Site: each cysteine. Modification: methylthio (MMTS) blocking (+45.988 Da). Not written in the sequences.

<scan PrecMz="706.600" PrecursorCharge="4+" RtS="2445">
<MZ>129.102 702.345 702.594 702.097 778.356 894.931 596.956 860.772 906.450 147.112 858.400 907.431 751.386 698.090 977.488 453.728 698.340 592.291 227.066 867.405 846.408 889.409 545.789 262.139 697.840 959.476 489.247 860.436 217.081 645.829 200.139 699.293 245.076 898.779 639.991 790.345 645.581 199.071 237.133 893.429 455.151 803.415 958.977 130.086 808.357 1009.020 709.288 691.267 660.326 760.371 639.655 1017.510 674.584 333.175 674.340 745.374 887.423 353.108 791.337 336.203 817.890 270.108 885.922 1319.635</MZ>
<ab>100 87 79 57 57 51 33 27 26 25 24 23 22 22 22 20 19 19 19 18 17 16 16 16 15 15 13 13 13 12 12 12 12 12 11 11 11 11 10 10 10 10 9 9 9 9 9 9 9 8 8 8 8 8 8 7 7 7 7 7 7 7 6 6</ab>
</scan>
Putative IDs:
1) EDGNGVHVVKPGDTVNDIAKAN(deam)GTTADK (0.95)
Mods: deamidation on N22; Calculated mass: 2822.3682 Da; Bonds covered: 19 of 27; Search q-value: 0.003; Protein: Immunoglobulin G-binding protein A (spa, P38507); Location: 409-436; Taxon: Staphylococcus aureus
Ions assigned:
y1-H2O: 129.10
y1-NH3: 130.09
y1: 147.11
int(AK): 200.14
a2: 217.08
b2-H2O: 227.07
int(VH): 237.13
b2: 245.08
y2: 262.14
int(PGD): 270.11
y3: 333.18
int(VHV): 336.20
y9++: 453.73
b5-H2O: 455.15
y10++: 489.25
y11++: 545.79
y6: 592.29
y18+++: 596.96
y19+++: 639.66
y19+++ iso1: 639.99
y26++++: 645.58
y26++++ iso1: 645.83
y13++: 660.33
y27++++: 674.34
y27++++ iso1: 674.58
precursor-H2O++++: 702.10
precursor-NH3++++: 702.35
precursor-NH3++++ iso1: 702.59
b7: 709.29
y22+++: 751.39
y8: 778.36
b8-H2O: 790.35
y24+++: 803.42
b8: 808.36
y16++: 817.89
y17++: 846.41
b17-H2O++: 858.40
y26+++: 860.44
y26+++ iso1: 860.77
b17++: 867.41
y18-H2O++: 885.92
b9-H2O: 889.41
y18++: 894.93
y27+++: 898.78
y9: 906.45
b9: 907.43
y19++: 958.98
y19++ iso1: 959.48
y10: 977.49
b10-H2O: 1017.51
y13: 1319.64

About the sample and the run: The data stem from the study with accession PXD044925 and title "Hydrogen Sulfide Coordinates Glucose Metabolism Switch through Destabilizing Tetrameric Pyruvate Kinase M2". Material from Homo sapiens was analysed. Conditions of this sample: strain: MDA-MB-231; material: cell lysate; treatment: sodium hydrosulfide (NaHS); dose: 100 nM for 30 min; extract: anti-PKM2 immunoprecipitation. Proteins were cut into peptides with trypsin. Fragmentation method: HCD.